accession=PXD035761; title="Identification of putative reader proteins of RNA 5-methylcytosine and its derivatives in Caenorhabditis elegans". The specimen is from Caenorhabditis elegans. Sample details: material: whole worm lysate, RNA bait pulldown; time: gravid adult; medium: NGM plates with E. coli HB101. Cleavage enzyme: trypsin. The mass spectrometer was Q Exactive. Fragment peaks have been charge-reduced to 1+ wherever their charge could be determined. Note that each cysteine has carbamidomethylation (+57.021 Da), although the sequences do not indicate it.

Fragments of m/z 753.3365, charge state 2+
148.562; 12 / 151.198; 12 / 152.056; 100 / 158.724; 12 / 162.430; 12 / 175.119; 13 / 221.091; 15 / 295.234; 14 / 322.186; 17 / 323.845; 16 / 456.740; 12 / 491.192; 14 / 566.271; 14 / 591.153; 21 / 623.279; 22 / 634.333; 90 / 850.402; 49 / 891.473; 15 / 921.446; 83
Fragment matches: 175.119 (y1) | 221.091 (b2) | 634.333 (y5) | 850.402 (y7) | 921.446 (y8)
Best candidate: YGSGGYASEPYAQR
Assignment confidence: fairly high
Theoretical neutral mass: 1504.6583 Da
Precursor mass error: +0.1 ppm
Share of listed intensity explained: 46%
Bond coverage: 5 of 13
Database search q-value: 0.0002
Source protein: RRM domain-containing protein (hrpf-1, Q9BIB7)
Organism: Caenorhabditis elegans
Measured neutral mass: 1504.658 Da
Stretches of unproven order: Y1-G2, S3-Y6, S8-E9, P10-Q13